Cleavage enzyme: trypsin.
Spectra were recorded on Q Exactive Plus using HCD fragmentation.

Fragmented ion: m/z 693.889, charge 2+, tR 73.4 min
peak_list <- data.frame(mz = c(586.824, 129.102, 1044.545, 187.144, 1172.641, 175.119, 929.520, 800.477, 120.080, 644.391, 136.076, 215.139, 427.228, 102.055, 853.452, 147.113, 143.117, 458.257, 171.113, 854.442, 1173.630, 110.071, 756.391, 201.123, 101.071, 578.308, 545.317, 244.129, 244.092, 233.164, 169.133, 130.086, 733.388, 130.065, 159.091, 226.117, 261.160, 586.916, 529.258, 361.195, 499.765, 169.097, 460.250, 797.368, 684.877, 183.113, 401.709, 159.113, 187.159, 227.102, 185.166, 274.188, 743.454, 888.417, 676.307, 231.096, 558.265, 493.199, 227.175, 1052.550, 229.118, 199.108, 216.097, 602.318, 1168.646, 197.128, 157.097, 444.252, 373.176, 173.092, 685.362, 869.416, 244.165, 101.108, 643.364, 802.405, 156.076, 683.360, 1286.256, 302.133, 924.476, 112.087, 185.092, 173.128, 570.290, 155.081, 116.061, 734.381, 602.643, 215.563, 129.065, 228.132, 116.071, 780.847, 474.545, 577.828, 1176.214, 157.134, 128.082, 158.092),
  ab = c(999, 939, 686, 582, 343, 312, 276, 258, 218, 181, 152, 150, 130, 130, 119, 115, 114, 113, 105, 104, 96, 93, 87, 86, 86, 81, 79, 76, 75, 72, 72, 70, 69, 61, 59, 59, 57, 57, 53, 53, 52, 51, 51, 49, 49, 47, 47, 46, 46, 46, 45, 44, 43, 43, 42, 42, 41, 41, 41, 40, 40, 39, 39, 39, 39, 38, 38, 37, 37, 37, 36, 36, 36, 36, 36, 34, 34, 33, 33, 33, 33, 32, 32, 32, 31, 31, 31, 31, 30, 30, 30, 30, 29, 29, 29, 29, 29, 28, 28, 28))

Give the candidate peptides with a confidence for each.
TIKDEGVVALWR
Estimated probability: 99%

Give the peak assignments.
y1	175.119
y2	361.195
y4	545.317
y5	644.391
y6	743.454
y7	800.477
y8	929.520
y9	1044.545
y10	1172.641
y10++	586.824
y11++	643.364
b2	215.139
b4	458.257
y1-NH3	158.092
y10-NH3++	578.308
b2-H2O	197.128
a2	187.144
p-H2O++	684.877
internal GV-CO	129.102
internal VA-CO	143.117
internal GV	157.097
internal VA	171.113
internal KD	244.129
Imm-K	101.108
Imm-E	102.055
Imm-R-NH3	112.087
Imm-W	159.091